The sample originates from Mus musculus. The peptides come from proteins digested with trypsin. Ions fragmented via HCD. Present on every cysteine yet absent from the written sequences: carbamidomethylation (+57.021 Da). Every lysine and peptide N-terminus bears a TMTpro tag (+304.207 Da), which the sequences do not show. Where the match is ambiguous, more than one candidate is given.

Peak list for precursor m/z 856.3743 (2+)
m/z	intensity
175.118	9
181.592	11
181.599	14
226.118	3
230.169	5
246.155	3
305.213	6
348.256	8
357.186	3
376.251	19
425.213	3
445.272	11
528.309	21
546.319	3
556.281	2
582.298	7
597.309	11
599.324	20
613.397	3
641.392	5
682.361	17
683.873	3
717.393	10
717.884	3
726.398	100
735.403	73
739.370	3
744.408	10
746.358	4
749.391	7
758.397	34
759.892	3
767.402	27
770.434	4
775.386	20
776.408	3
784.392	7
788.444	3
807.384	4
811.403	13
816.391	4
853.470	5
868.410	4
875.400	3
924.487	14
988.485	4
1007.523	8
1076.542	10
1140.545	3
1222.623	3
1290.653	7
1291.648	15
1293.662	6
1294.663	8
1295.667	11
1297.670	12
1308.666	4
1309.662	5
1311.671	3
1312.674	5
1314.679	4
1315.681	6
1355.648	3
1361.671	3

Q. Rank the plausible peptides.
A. AS[Phospho]T[Phospho]IEM[Oxidation]PQQAR
Estimated confidence: 99%

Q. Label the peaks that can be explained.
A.
y1: 175.118
y2: 246.155
whole tag: 305.213
a1: 348.256
y3-NH3: 357.186
b1: 376.251
b2-H3PO4: 445.272
y5-NH3: 582.298
y5: 599.324
y6-CH4SO: 682.361
b4-H3PO4: 739.370
y6: 746.358
precursor-H3PO4^2: 807.384
y7-CH4SO: 811.403
b5-H3PO4: 868.410
y7: 875.400
y8-CH4SO: 924.487
y8: 988.485

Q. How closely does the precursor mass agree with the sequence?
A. Calculated m/z: 856.3760; error: -2.0 ppm.

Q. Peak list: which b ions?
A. b1.

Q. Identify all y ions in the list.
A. y1, y2, y5, y6, y7 and y8.

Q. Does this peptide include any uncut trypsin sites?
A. No site was missed.